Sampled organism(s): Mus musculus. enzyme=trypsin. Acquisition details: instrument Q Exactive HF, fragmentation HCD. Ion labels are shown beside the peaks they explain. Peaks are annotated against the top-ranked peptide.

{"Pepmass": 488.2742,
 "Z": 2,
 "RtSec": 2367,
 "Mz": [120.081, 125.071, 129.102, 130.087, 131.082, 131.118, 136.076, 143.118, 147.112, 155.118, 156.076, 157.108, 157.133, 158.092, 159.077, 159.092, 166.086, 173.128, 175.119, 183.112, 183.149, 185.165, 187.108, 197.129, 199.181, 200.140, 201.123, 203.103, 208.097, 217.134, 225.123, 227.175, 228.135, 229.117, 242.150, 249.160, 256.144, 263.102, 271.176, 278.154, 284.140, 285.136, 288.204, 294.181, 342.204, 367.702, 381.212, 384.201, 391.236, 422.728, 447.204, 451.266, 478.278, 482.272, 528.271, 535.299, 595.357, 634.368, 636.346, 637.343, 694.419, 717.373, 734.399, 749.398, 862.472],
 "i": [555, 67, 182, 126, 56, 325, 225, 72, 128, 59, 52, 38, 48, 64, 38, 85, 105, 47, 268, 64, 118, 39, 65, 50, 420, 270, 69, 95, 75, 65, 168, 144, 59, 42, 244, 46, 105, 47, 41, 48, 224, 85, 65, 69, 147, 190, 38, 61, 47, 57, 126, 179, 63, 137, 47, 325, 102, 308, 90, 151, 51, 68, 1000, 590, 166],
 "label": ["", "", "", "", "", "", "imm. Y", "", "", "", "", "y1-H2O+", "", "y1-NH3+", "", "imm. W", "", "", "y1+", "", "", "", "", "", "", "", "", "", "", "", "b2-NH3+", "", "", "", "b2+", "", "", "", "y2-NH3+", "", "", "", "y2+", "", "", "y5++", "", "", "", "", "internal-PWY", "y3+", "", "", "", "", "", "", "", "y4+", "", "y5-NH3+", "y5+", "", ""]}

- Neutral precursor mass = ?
  Using (m/z − 1.00728) × 2, the mass is 974.534 Da.

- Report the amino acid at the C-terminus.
  R (arginine).

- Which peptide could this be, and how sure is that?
  IQPWYLR
Conf.: confident, 99%
Alternatives: none